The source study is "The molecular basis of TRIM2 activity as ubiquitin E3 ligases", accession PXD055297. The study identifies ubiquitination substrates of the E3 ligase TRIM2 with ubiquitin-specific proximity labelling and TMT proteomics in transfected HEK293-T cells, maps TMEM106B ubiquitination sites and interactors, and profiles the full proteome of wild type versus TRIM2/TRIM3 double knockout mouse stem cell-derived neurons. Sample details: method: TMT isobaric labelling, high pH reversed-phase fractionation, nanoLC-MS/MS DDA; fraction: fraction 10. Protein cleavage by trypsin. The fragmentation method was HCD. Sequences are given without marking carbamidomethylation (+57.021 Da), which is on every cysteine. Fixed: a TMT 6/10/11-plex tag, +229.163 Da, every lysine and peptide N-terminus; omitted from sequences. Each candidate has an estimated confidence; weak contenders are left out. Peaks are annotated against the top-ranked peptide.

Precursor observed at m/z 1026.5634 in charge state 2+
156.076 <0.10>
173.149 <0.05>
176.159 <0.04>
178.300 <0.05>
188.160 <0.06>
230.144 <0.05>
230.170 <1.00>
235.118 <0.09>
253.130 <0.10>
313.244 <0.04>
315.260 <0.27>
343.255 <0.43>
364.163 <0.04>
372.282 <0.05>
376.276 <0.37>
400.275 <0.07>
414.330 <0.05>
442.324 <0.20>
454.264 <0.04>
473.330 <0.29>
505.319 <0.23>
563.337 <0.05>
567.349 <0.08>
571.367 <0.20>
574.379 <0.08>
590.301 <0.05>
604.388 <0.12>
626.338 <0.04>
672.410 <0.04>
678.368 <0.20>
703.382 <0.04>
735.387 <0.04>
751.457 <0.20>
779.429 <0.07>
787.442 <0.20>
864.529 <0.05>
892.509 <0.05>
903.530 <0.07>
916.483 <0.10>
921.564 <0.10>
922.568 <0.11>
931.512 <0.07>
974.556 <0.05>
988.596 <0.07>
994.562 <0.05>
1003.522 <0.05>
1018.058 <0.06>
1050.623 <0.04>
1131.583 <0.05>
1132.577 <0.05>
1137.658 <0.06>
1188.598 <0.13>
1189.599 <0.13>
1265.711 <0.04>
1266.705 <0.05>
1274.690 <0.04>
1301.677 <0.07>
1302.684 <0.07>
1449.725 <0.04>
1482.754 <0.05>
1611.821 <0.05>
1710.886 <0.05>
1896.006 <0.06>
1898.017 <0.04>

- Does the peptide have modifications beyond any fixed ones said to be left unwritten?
  None to report.

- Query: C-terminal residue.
  Lysine, symbol K.

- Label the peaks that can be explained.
  y1 376.276 | y2 505.319 | y3 604.388 | y4 751.457 | y6 921.564 | b1 343.255 | b2 442.324 | b3 571.367 | b4 672.410 | b5 787.442 | b6 916.483 | b7 1003.522 | b8 1131.583 | b9 1188.598 | b10 1301.677 | a1 315.260 | a2 414.330 | precursor-NH3²⁺ 1018.058 | tag ion 230.170 | y6 iso1 922.568 | b8 iso1 1132.577 | b9 iso1 1189.599 | b10 iso1 1302.684

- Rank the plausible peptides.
  IVETDESQGIFVEK
ID confidence: confident

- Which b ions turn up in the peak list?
  b1, b2, b3, b4, b5, b6, b7, b8, b9 and b10.

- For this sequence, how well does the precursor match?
  Computed m/z 1026.5669, giving -3.4 ppm error.

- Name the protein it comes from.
  Adhesion G protein-coupled receptor A3 (ADGRA3, Q8IWK6, Homo sapiens), residues 283 to 296; number of other genes with the same peptide: 1.